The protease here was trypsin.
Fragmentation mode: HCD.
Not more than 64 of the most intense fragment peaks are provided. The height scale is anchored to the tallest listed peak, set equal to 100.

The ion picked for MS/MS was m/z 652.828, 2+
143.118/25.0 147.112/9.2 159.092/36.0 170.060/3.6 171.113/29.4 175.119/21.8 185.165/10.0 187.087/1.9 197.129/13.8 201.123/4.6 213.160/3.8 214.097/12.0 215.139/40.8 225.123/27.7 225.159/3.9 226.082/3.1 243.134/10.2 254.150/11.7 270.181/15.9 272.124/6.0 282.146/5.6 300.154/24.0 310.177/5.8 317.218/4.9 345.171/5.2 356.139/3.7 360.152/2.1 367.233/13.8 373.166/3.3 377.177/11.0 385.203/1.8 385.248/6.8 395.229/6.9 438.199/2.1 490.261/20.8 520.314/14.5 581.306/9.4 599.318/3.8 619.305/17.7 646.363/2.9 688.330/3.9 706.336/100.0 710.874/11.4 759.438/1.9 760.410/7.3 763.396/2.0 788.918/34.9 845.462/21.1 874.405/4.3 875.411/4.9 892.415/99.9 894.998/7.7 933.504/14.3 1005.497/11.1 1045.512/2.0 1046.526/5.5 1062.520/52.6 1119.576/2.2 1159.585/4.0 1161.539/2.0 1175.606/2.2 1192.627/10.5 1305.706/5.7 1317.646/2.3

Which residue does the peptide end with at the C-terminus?
R, that is, arginine.

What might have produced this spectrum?
ELGLWSELSDR
Certainty: 0.99
Close rivals: none in contention

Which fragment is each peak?
ion	m/z
internal-LG-CO	143.12
immonium W	159.09
internal-LG	171.11
y1	175.12
internal-LS	201.12
a2	215.14
b2-H2O	225.12
b2	243.13
b3-H2O	282.15
b3	300.15
y3-NH3	360.15
y3	377.18
b4-H2O	395.23
y7-NH3++	438.20
y4	490.26
b5-H2O	581.31
b5	599.32
y5	619.31
y6-H2O	688.33
y6	706.34
y7-H2O	874.41
y7	892.42
y8	1005.50
y9	1062.52
y10	1175.61
Looks chimeric with: WWGLNEPLYK [z=2] - y1 147.11, y2 310.18, b2 373.17, y4 520.31, y6 763.40, y8 933.50, y9 1119.58